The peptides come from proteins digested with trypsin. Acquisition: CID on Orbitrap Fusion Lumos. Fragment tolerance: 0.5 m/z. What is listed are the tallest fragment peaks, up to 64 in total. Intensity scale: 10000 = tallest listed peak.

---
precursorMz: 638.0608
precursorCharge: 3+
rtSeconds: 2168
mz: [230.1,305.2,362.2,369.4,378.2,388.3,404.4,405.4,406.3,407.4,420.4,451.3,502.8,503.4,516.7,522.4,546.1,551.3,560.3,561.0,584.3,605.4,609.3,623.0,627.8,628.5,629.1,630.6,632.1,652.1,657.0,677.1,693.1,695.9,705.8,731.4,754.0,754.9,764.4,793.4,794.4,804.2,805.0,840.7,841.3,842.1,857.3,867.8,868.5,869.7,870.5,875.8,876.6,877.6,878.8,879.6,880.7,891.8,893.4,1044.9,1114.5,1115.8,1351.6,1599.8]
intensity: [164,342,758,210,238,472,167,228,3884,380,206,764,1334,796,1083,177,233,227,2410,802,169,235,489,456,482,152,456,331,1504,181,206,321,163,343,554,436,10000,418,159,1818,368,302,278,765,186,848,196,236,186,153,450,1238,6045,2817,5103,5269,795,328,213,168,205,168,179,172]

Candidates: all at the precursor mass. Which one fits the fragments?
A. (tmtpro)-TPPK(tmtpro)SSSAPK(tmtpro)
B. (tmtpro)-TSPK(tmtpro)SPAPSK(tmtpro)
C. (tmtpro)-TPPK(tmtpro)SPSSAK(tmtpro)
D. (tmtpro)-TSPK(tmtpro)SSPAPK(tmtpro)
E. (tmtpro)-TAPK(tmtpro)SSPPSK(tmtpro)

C

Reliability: high
Interpreted peaks:
451.3 y1
522.4 y2
609.3 y3
305.2 y3^2
793.4 y5
657.0 y7^2
705.8 y8^2
754.0 y9^2
406.3 b1
503.4 b2
516.7 b4^2
560.3 b5^2
695.9 b8^2
731.4 b9^2
388.3 y5-H2O^2
551.3 b5-H2O^2
378.2 a1
632.1 precursor-H2O^3
407.4 b1 isotope
794.4 y5 isotope